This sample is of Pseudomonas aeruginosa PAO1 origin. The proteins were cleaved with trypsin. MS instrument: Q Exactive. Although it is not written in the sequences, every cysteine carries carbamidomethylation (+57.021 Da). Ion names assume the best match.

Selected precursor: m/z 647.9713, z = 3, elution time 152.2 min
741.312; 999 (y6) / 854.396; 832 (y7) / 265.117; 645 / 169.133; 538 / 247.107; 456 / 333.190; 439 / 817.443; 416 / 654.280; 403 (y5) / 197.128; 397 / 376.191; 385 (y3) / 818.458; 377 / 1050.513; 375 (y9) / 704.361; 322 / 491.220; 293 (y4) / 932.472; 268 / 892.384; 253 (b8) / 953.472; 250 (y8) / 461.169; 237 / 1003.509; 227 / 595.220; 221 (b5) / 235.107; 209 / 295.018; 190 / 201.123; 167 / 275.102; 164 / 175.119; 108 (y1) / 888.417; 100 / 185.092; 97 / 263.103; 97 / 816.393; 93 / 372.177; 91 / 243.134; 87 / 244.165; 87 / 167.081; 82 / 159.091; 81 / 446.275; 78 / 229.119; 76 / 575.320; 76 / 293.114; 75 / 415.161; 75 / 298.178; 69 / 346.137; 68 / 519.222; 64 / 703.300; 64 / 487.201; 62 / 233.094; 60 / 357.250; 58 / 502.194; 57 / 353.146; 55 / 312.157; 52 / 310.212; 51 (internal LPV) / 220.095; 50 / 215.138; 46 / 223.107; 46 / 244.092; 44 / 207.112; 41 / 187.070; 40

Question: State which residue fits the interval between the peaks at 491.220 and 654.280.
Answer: They sit 163.060 apart, and that matches tyrosine (Y) (residue mass 163.063).

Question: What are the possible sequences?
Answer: YGDQMPSLPVLSYDNSR
Estimated probability: 99%

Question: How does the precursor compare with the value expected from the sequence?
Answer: The deviation from the calculated m/z of 647.9719 is -0.9 ppm.

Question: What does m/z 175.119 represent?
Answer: m/z 175.119 is labelled y1, which refers to the last residue (R), charge 1+.

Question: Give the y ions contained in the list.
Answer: y1, y3, y4, y5, y6, y7, y8 and y9.

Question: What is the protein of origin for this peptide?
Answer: Probable outer membrane protein (PA2760, Q9I083), residues 135 to 151.